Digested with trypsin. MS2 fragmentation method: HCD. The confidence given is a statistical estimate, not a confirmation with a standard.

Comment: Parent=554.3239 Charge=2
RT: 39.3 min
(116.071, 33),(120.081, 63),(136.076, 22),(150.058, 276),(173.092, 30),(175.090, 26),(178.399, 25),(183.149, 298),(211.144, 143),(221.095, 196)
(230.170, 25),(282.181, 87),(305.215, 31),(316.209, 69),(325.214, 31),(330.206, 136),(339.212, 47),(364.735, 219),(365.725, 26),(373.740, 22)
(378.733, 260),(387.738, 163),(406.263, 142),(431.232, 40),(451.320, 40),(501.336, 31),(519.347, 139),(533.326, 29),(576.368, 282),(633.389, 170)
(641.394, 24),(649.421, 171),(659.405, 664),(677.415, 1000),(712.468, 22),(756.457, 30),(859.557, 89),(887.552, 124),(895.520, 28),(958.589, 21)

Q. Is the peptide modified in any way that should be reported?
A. Yes, as follows: a TMTpro tag on the N-terminus.

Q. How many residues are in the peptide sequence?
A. It has 8 residues.

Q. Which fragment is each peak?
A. y_1 +M = 150.058 | y_2 +A = 221.095 | y_4 +PI = 431.232 | b_1 +[TMTpro]-T = 406.263 | b_2 +L = 519.347 | b_3 +G = 576.368 | b_4 +T = 677.415 | b_6 +PI = 887.552 | b_7 +A = 958.589 | b_2-H2O = 501.336 | b_4-H2O = 659.405 | b_5-H2O = 756.457 | a_4 = 649.421 | a_6 = 859.557 | int. PI-CO = 183.149 | int. PI = 211.144 | int. PIA = 282.181 | whole tag = 305.215

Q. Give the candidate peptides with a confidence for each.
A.
* [TMTpro]-TLGTPIAM: 99%

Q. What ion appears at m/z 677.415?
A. The signal at m/z 677.415 corresponds to b_4, namely the first 4 residues (TLGT), charge 1+.

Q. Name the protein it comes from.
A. Chorismate synthase ARO2 (ARO2, P28777), residues 74 to 81.

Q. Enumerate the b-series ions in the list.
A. b1, b2, b3, b4, b6 and b7.